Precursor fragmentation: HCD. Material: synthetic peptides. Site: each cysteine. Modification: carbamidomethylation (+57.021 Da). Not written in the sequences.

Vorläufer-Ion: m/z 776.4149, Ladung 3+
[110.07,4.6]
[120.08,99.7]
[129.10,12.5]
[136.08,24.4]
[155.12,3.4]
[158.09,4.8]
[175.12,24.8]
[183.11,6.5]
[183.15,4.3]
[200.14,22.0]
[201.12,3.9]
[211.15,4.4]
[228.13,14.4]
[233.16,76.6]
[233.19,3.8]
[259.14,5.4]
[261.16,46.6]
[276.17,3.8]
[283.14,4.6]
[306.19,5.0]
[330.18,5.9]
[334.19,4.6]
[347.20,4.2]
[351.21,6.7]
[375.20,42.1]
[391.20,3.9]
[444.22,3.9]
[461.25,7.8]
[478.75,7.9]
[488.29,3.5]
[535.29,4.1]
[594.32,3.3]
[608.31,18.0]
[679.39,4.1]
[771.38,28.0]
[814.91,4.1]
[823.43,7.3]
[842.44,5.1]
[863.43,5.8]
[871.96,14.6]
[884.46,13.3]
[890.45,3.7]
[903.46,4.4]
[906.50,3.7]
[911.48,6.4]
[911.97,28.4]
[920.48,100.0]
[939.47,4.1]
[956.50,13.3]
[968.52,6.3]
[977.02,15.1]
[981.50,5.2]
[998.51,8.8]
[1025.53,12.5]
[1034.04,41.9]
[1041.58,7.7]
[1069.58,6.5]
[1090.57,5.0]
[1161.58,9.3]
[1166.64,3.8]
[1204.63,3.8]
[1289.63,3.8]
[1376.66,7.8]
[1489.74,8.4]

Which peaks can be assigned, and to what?
175.12 [y1], 276.17 [y2], 347.20 [y3], 461.25 [y4], 608.31 [y5], 771.38 [y6], 884.46 [y7], 998.51 [y8], 1161.58 [y9], 1289.63 [y10], 1376.66 [y11], 1489.74 [y12], 823.43 [y13^2], 871.96 [y14^2], 920.48 [y15^2], 977.02 [y16^2], 1034.04 [y17^2], 261.16 [b2], 375.20 [b3], 488.29 [b4], 158.09 [y1-NH3], 259.14 [y2-NH3], 330.18 [y3-NH3], 444.22 [y4-NH3], 814.91 [y13-NH3^2], 863.43 [y14-NH3^2], 911.48 [y15-H2O^2], 911.97 [y15-NH3^2], 968.52 [y16-NH3^2], 1025.53 [y17-NH3^2], 233.16 [a2], 183.11 [int(IS-H2O)], 183.15 [int(LP-CO)], 200.14 [int(LN-CO)], 201.12 [int(IS)], 211.15 [int(LP)], 228.13 [int(LN)], 391.20 [int(YNL)], 679.39 [int(PPRISQ)], 120.08 [Imm-F], 136.08 [Imm-Y]

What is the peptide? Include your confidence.
#1 FLNLPPRISQYNLYFNATR [99%]